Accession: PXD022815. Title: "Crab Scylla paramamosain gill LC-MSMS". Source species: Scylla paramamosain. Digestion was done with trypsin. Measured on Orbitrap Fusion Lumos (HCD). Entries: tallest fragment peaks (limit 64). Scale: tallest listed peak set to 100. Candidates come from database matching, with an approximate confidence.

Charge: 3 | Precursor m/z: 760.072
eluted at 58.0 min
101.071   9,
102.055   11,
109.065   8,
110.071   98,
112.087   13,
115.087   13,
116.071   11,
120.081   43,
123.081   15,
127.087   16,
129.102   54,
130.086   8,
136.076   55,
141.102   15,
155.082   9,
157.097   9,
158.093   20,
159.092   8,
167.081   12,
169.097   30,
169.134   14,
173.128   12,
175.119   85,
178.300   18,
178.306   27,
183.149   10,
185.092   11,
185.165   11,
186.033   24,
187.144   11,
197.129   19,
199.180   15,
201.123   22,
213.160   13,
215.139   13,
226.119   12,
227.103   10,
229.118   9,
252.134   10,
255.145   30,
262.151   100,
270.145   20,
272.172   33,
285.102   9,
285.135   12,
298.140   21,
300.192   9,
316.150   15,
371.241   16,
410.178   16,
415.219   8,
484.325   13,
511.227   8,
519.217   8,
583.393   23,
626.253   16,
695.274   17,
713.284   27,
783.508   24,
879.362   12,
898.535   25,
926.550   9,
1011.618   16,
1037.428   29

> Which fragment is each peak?
m/z 110.071: H immonium
m/z 112.087: R-NH3 immonium
m/z 158.093: y1-NH3+
m/z 175.119: y1+
m/z 255.145: y2-NH3+
m/z 272.172: y2+
m/z 298.140: int IDS-H2O
m/z 300.192: int SVL
m/z 316.150: int IDS
m/z 371.241: y3+
m/z 410.178: b4+
m/z 415.219: int DSIV
m/z 484.325: y4+
m/z 511.227: b5+
m/z 519.217: b11-H2O++
m/z 583.393: y5+
m/z 626.253: b6+
m/z 695.274: b7-H2O+
m/z 713.284: b7+
m/z 783.508: y7+
m/z 879.362: b9-H2O+
m/z 898.535: y8+
m/z 1011.618: y9+
m/z 1037.428: b11-H2O+

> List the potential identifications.
SNAHTDSPSASVLIDSIVLVPR
ID confidence: 99%

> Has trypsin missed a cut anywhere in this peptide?
None were missed.